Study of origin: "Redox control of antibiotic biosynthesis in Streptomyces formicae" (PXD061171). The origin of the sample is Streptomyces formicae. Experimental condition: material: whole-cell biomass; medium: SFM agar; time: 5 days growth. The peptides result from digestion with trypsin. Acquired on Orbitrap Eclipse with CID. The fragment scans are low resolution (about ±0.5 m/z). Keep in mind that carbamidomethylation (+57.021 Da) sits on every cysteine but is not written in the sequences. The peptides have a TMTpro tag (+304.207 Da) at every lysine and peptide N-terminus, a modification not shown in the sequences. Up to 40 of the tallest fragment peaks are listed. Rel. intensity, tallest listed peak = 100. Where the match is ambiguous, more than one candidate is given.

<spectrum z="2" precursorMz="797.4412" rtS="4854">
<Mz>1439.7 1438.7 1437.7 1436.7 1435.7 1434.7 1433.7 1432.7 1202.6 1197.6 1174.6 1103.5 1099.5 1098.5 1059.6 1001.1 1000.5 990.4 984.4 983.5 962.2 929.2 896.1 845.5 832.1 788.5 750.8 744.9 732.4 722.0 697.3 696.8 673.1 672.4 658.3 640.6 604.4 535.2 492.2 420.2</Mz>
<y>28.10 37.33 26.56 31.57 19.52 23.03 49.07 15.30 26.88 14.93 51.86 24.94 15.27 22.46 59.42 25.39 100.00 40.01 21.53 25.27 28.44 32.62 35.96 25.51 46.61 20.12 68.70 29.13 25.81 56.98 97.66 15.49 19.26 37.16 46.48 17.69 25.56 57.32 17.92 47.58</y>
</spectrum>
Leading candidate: SVLGALVDDSTGR
P(correct): 0.99
Runners-up: none found
PTMs: only the fixed ones; Chemical formula: C61[13C]7H117N17[15N]2O24; Calculated mass: 1592.8694 Da; Precursor mass error: -1.0 ppm; Intensity explained: 29%; Bonds covered: 7 of 12; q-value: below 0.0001; Protein match: Putative endonuclease (KY5_4203c, A0A291QBY8); Protein positions: 681-693; Order taken from the database: G4-A5, V7-D8, S10-R13
Ions assigned: 420.2 [y4], 535.2 [y5], 604.4 [b3], 732.4 [b5], 788.5 [precursor-H2O++], 845.5 [b6], 990.4 [y10], 1059.6 [b8], 1103.5 [y11], 1174.6 [b9], 1202.6 [y12]